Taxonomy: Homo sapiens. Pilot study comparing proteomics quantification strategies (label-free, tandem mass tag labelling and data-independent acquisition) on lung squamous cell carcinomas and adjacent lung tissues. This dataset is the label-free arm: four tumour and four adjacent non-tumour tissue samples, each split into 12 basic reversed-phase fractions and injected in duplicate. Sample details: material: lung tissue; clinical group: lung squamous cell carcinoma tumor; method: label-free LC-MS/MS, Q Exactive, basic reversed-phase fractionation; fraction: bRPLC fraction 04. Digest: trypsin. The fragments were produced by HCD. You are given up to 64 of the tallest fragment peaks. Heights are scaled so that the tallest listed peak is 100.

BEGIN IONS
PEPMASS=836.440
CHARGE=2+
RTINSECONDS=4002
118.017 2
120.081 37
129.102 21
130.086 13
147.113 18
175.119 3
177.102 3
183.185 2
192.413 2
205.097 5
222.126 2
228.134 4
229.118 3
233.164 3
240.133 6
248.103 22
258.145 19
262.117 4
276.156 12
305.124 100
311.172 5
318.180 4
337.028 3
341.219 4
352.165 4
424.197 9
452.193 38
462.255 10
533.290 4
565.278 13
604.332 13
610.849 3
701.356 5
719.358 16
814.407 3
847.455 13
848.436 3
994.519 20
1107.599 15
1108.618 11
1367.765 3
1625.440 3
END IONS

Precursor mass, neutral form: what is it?
1670.865 Da [(m/z − 1.00728) × 2].

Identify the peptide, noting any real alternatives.
[+43.0058]-GFGFILFKDAASVEK
Conf.: 99%
Also possible: none

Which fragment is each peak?
- 120.081: F immonium
- 129.102: y1-H2O
- 130.086: y1-NH3
- 147.113: y1
- 177.102: internal-FG-CO
- 205.097: internal-FG
- 229.118: internal-VE
- 248.103: b2
- 258.145: y2-H2O
- 276.156: y2
- 305.124: b3
- 318.180: internal-GFI
- 352.165: internal-FGF
- 424.197: a4
- 452.193: b4
- 462.255: y4
- 533.290: y5
- 565.278: b5
- 604.332: y6
- 610.849: y11++
- 701.356: y7-H2O
- 719.358: y7
- 847.455: y8
- 994.519: y9
- 1107.599: y10
- 1367.765: y12

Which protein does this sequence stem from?
Heterogeneous nuclear ribonucleoprotein A/B (HNRNPAB, Q99729), residues 111 to 125.

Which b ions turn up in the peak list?
b2, b3, b4 and b5.

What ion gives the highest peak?
m/z 305.124 is identified as b3, representing the first 3 residues (GFG), charge 1+.

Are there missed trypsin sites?
1 found, after K8.